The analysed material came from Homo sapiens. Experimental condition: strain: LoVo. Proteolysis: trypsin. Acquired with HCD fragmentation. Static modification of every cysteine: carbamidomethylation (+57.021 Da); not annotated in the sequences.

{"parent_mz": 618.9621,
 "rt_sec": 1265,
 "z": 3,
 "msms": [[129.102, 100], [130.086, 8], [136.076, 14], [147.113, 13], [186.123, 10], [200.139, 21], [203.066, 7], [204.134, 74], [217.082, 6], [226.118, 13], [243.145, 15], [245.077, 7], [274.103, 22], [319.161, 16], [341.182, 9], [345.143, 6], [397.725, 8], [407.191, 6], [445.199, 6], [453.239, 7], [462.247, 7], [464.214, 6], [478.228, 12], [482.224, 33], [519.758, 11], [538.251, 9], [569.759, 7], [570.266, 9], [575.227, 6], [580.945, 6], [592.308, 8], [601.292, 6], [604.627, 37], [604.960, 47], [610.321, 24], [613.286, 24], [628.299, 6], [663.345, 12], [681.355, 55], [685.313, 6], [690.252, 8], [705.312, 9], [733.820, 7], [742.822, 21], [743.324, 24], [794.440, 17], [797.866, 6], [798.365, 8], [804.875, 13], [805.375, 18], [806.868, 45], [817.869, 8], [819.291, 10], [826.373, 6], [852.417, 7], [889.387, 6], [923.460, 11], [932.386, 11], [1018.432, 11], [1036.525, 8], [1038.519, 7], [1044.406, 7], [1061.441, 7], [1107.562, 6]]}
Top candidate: [Carbamyl]-AKKDDTDDEIAKYDGK - near certain, 99%
Modified residues: carbamylation on the N-terminus; Formula: C77H123N21O32; Error: +0.1 ppm; Protein's organism: Homo sapiens; Observed mass: 1853.864 Da; Order taken from the database: T6-D7
Peaks accounted for: 129.102 y(1)-18 | 204.134 y(2) | 681.355 y(6) | 806.868 y(14)^2 | 482.224 y(4) | 613.286 precursor-17^3 | 743.324 y(13)^2 iso1 | 610.321 y(5) | 200.139 int(AK) | 742.822 y(13)^2 | 794.440 y(7) | 319.161 y(3) | 243.145 b(2) | 136.076 imm. Y | 147.113 y(1) | 226.118 b(2)-17 | 663.345 y(6)-18 | 478.228 int(AKYD) | 932.386 b(8) | 519.758 y(9)^2 | 186.123 b(3)^2 | 341.182 y(6)^2 | 538.251 y(14)^3 | 130.086 y(1)-17 | 798.365 y(14)-17^2 | 817.869 b(14)-17^2 | 397.725 y(7)^2 | 592.308 y(5)-18 | 1044.406 b(9)-17 | 462.247 y(8)^2 | 453.239 y(8)-18^2 | 245.077 int(DE) | 733.820 y(13)-18^2 | 1038.519 y(9) | 1061.441 b(9) | 580.945 y(15)^3 | 601.292 b(5) | 826.373 b(14)^2 | 685.313 y(12)^2 | 464.214 y(4)-18 | 797.866 y(14)-18^2 | 217.082 int(DT) | 407.191 int(KYD)